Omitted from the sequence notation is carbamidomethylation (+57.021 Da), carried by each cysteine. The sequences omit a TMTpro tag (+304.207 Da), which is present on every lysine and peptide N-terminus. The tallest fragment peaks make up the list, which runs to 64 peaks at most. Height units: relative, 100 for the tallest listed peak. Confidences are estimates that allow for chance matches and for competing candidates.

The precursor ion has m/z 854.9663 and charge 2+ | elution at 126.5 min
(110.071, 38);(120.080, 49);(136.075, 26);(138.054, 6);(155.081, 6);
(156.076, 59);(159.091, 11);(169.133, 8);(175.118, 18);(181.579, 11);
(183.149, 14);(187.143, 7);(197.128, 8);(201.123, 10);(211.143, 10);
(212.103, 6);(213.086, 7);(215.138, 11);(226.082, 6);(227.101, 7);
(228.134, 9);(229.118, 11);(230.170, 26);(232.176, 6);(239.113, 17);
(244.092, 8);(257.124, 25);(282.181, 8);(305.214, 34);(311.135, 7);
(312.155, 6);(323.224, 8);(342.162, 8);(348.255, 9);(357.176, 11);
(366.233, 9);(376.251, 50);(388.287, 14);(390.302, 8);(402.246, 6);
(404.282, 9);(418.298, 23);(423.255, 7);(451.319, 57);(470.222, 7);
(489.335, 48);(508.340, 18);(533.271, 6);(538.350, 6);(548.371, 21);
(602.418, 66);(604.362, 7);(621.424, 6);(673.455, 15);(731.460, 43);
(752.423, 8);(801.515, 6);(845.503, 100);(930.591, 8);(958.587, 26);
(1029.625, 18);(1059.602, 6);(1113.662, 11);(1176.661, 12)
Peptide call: ALLENIAM[Oxidation]YLTH (very high, 99%)
Modified residues: oxidation on M8
Chemical formula: C71[13C]7H126N16[15N]2O22S
Calculated monoisotopic mass: 1707.9190 Da
Error: -0.6 ppm
Share of listed intensity explained: 57%
Cleavages seen: 10 of 11
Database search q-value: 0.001
Species: Mus musculus
Precursor neutral mass: 1707.918 Da
Annotation:
(110.071, 38) "H immonium";(120.080, 49) "unassigned";(136.075, 26) "Y immonium";(138.054, 6) "unassigned";(155.081, 6) "unassigned";
(156.076, 59) "y1";(159.091, 11) "unassigned";(169.133, 8) "unassigned";(175.118, 18) "unassigned";(181.579, 11) "unassigned";
(183.149, 14) "unassigned";(187.143, 7) "internal LT-CO";(197.128, 8) "internal LT-H2O";(201.123, 10) "unassigned";(211.143, 10) "unassigned";
(212.103, 6) "unassigned";(213.086, 7) "unassigned";(215.138, 11) "internal LT";(226.082, 6) "internal EN-H2O";(227.101, 7) "unassigned";
(228.134, 9) "internal NI";(229.118, 11) "unassigned";(230.170, 26) "unassigned";(232.176, 6) "unassigned";(239.113, 17) "y2-H2O";
(244.092, 8) "internal EN";(257.124, 25) "y2";(282.181, 8) "unassigned";(305.214, 34) "intact tag";(311.135, 7) "unassigned";
(312.155, 6) "unassigned";(323.224, 8) "unassigned";(342.162, 8) "unassigned";(348.255, 9) "a1";(357.176, 11) "internal LEN";
(366.233, 9) "unassigned";(376.251, 50) "b1";(388.287, 14) "unassigned";(390.302, 8) "unassigned";(402.246, 6) "unassigned";
(404.282, 9) "unassigned";(418.298, 23) "unassigned";(423.255, 7) "unassigned";(451.319, 57) "unassigned";(470.222, 7) "unassigned";
(489.335, 48) "b2";(508.340, 18) "unassigned";(533.271, 6) "y4";(538.350, 6) "unassigned";(548.371, 21) "unassigned";
(602.418, 66) "b3";(604.362, 7) "unassigned";(621.424, 6) "unassigned";(673.455, 15) "unassigned";(731.460, 43) "b4";
(752.423, 8) "unassigned";(801.515, 6) "unassigned";(845.503, 100) "b5";(930.591, 8) "a6";(958.587, 26) "b6";
(1029.625, 18) "b7";(1059.602, 6) "unassigned";(1113.662, 11) "unassigned";(1176.661, 12) "b8"

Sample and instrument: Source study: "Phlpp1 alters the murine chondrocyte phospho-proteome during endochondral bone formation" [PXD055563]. In terms of species, the sample is from Mus musculus. Sample details: material: chondrocytes; extract: total protein (unenriched); fraction: 09. Cleavage enzyme: trypsin. Instrument | Orbitrap Fusion Lumos.